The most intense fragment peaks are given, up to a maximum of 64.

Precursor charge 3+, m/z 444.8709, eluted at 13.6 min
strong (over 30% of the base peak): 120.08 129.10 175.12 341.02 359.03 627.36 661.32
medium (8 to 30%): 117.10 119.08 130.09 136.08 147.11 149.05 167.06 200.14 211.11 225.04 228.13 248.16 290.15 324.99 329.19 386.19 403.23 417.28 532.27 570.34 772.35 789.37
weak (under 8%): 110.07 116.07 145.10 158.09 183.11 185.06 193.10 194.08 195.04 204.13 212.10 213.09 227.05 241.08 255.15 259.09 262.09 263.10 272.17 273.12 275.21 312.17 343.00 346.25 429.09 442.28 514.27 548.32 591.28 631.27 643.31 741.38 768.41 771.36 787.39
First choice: DNSTM[Oxidation]GYMAAKK (confidence 90%)
Formula: C54H89N15O20S2; Explained intensity: 17%; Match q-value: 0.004; Precursor neutral mass: 1331.591 Da; Order taken from the database: D1-M5, G6-Y7
Interpreted peaks:
129.10 y1-H2O
130.09 y1-NH3
136.08 immonium Y
147.11 y1
275.21 y2
346.25 y3
417.28 y4
548.32 y5
768.41 y7

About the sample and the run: The sample is from Mus musculus. AT2 cells isolated, proteins extracted by MPLEx, reduced, alkylated, trypsin digested, C18 desalted; nanoLC (70 cm C18) on Q Exactive HF-X, data-dependent HCD, label-free. The protease here was trypsin. MS2 fragmentation method: HCD.